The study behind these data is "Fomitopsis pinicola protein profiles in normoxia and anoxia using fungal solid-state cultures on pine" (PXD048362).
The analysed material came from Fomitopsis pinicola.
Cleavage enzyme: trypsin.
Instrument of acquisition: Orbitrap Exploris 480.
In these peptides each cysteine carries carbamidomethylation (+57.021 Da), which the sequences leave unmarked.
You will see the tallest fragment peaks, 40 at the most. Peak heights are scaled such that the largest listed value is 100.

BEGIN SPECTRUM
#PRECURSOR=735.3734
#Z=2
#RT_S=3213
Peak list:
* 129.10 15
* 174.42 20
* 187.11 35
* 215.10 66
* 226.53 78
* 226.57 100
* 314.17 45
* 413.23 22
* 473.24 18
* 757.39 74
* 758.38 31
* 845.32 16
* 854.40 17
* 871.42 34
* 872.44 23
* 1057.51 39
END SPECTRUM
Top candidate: DVVVWNPQQEGAK (0.90)
Molecular formula: C65H100N18O21
Precursor error: +0.8 ppm
Matched intensity: 55%
Cleavages seen: 5 of 12
Protein match: Glucose-6-phosphate 1-epimerase (FOMPIDRAFT_1157441, S8EGT8)
Neutral mass: 1468.732 Da
Residues whose order the peaks leave open: D1-V2, P7-K13
Assigned peaks:
- 129.10: y1-H2O
- 187.11: a2
- 215.10: b2
- 314.17: b3
- 413.23: b4
- 757.39: y7
- 854.40: y8-NH3
- 871.42: y8
- 1057.51: y9